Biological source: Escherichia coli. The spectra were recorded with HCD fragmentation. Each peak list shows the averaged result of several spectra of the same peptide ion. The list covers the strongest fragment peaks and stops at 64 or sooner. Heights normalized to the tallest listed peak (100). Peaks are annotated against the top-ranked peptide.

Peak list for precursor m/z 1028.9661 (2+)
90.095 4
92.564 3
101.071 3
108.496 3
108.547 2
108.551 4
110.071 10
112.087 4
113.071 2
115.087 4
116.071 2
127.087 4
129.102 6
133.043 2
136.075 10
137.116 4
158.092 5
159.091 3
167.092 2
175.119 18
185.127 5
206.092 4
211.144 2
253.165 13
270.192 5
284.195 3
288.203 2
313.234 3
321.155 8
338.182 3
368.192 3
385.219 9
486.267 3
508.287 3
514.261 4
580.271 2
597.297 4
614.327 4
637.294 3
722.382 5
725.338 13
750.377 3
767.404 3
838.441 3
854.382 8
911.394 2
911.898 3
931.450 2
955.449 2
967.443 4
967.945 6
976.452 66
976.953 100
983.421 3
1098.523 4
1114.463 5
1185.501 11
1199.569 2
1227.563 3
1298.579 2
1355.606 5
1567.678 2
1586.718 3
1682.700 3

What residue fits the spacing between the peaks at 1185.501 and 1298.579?
The residue matching the gap of 113.078 is leucine or isoleucine (L/I), residue mass 113.084.

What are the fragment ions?
y1 +R = 175.12 | y2 +Y = 338.18 | y4 +GI = 508.29 | y6 +GC[+57.0215] = 725.34 | y7 +E = 854.38 | y8 +E = 983.42 | y9 +M = 1114.46 | y10 +A = 1185.50 | y11 +L = 1298.58 | y12 +G = 1355.61 | b2 +IR = 270.19 | b3 +D = 385.22 | b4 +E = 514.26 | y1-NH3 = 158.09 | y2-NH3 = 321.16 | b2-NH3 = 253.17 | b3-NH3 = 368.19 | a4 = 486.27 | Imm-R-NH3 = 112.09 | Imm-C(cam) = 133.04 | Imm-Y = 136.08

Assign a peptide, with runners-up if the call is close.
IRDEM[+57.0215]GLAMEEGC[+57.0215]GIYR
Estimated confidence: very high, 98%